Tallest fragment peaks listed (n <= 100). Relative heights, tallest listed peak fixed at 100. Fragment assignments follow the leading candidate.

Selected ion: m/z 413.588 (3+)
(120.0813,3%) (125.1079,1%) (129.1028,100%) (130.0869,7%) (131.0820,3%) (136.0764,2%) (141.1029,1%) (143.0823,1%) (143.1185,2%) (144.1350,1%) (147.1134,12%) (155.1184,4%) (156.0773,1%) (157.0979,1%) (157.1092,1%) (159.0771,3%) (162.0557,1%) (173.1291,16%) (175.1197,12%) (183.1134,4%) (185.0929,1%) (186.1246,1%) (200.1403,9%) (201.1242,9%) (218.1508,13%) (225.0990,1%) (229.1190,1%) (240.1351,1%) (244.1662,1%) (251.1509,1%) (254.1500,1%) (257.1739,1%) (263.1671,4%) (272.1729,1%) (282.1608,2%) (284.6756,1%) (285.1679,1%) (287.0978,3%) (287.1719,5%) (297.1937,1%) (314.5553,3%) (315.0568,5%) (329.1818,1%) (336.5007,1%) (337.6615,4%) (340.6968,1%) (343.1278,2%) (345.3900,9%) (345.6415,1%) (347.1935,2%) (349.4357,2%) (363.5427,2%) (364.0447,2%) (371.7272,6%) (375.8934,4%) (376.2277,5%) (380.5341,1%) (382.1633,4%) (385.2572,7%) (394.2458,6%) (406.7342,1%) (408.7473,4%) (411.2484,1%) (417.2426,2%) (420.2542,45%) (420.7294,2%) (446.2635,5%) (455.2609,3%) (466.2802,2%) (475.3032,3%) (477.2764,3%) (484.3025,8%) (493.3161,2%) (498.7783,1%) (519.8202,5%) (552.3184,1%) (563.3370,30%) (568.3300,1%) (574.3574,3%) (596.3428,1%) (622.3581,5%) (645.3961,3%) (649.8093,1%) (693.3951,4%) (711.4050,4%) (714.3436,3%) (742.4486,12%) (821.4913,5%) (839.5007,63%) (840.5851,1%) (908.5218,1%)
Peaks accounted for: y1 +K = 147.1134, y2 +A = 218.1508, y3 +E = 347.1935, y4 +V = 446.2635, y5 +K = 574.3574, y6 +A = 645.3961, y7 +P = 742.4486, y7^2+ = 371.7272, y8 +P = 839.5007, y8^2+ = 420.2542, y9^2+ +K = 484.3025, y10^2+ +A = 519.8202, y11^2+ +S = 563.3370, y11^3+ = 375.8934, b2 +LS = 201.1242, y1-H2O = 129.1028, y1-NH3 = 130.0869, y2-H2O = 200.1403, y3-H2O = 329.1818, y8-H2O = 821.4913, y8-H2O^2+ = 411.2484, b2-H2O = 183.1134, b3-H2O = 254.1500, a2 = 173.1291, a3 = 244.1662, internal SA-CO = 131.0820, internal SA = 159.0771, internal VE = 229.1190, internal SAK = 287.1719, internal AKP = 297.1937, internal AKPP = 394.2458, internal PPAKV = 493.3161, internal PAKVEA = 596.3428, internal PPAKVE = 622.3581, y11^3+ isotope = 376.2277
ID: LSAKPPAKVEAK (confidence 99%)
Modified residues: none
Cleavages seen: 11 of 11
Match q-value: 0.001
Source protein: Non-histone chromosomal protein HMG-14 (HMGN1, P05114)
Stretches of unproven order: none

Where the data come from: organism=Homo sapiens. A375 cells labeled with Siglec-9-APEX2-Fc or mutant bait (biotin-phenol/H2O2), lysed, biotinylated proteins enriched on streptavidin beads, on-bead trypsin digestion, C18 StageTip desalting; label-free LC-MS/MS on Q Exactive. Sample conditions: strain: A375 melanoma cell line; material: cells; extract: streptavidin enrichment of biotinylated proteins. For digestion, trypsin was used. Instrument and fragmentation method: Q Exactive, HCD.